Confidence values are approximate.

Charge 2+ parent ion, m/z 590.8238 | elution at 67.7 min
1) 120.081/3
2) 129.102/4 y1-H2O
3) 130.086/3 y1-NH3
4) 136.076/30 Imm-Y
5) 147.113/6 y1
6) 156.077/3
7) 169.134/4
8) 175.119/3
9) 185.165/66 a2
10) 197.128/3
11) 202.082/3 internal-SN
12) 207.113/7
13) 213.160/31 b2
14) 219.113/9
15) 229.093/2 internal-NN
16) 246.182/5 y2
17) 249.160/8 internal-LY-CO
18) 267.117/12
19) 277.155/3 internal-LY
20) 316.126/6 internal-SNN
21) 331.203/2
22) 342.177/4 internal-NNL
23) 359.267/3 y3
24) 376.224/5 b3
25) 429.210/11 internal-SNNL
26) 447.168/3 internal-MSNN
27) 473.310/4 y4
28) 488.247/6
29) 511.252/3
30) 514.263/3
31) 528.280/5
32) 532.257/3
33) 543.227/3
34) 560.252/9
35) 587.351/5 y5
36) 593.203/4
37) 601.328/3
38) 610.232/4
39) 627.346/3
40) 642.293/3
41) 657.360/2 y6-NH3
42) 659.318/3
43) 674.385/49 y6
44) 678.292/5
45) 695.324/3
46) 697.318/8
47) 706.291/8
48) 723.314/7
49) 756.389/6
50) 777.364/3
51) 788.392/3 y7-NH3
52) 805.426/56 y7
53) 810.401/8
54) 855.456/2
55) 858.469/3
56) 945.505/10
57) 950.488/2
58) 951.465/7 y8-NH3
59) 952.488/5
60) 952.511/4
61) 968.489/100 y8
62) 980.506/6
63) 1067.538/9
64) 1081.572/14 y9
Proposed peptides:
1. VLYMSNNLVK: 99%
Precursor mass error: +0.7 ppm | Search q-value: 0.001 | From protein: Dynein axonemal light chain 1 (g.6666, A0A1B6FSZ3) | Order not shown by the fragments: none

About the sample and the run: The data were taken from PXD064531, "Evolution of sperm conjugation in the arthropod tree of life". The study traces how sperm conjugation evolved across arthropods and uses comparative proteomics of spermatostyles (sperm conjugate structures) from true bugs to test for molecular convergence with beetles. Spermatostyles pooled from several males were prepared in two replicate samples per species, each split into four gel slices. Sample conditions: organism: Cuerna striata; material: spermatostyles (pooled from several males); extract: SDS-PAGE gel slice, in-gel tryptic digest; fraction: gel slice 3. The peptides result from digestion with trypsin. Instrument of acquisition: Orbitrap Fusion Lumos.